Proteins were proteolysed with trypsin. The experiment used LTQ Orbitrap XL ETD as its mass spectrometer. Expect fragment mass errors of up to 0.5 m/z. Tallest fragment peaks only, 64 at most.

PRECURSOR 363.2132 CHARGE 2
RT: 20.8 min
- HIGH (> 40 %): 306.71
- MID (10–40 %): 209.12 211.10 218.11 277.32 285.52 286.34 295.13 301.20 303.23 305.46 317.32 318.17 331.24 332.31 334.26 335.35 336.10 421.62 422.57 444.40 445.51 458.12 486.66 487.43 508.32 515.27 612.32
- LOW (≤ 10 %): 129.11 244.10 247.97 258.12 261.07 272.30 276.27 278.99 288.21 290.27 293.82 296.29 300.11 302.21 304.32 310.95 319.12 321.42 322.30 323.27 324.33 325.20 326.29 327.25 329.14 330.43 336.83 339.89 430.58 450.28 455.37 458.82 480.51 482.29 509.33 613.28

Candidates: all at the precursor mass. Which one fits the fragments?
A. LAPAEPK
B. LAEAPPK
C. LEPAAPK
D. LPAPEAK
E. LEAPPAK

Option: D; peptide: LPAPEAK. Matched ions (b and y): 5 for A, 4 for B, 5 for C, 8 for D and 4 for E.

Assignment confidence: 0.85
Identified fragments: 218.11 is y2 | 515.27 is y5 | 258.12 is y5^2 | 612.32 is y6 | 306.71 is y6^2 | 211.10 is b2 | 508.32 is b5 | 129.11 is y1-H2O | 329.14 is y3-H2O | 509.33 is b5 M+1 | 613.28 is y6 M+1